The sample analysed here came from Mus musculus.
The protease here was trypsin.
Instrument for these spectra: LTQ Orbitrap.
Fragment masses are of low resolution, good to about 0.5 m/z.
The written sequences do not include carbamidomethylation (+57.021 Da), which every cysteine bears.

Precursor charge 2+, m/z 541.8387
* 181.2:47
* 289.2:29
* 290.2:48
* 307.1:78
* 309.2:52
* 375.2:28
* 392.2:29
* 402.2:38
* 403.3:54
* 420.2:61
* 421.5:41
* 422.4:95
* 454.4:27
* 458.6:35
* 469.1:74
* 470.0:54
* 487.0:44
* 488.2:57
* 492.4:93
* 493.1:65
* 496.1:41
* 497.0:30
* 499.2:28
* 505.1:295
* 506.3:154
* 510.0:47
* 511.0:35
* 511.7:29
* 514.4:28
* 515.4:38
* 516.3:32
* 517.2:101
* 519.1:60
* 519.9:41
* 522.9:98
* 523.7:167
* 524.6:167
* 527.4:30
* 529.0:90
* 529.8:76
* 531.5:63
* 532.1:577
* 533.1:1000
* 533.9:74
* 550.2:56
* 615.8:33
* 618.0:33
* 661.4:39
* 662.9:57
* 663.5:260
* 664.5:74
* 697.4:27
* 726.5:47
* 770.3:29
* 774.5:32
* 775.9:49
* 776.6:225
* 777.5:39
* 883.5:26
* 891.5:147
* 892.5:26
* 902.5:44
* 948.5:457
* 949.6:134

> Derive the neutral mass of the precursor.
1081.663 Da [(m/z − 1.00728) × 2].

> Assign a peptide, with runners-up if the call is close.
K(+6.02)GDIIQLQR(+6.02)
Conf.: firm, 99%

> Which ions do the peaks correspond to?
y1 at 181.2, y2 at 309.2, y3 at 422.4, y5 at 663.5, y6 at 776.6, y7 at 891.5, y8 at 948.5, b3 at 307.1, b4 at 420.2, b6 at 661.4, b7 at 774.5, b8 at 902.5, b3-H2O at 289.2, b3-NH3 at 290.2, b4-H2O at 402.2, b4-NH3 at 403.3, b5-H2O at 515.4, precursor-H2O²⁺ at 533.1, y5 13C at 664.5, y6 13C at 777.5, y7 13C at 892.5, y8 13C at 949.6

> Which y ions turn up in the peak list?
y1, y2, y3, y5, y6, y7 and y8.

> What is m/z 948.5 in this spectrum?
The m/z 948.5 peak is y8, meaning the last 8 residues (GDIIQLQR), charge 1+.

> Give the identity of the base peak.
What appears at m/z 533.1 is precursor-H2O²⁺, namely the whole peptide after loss of water.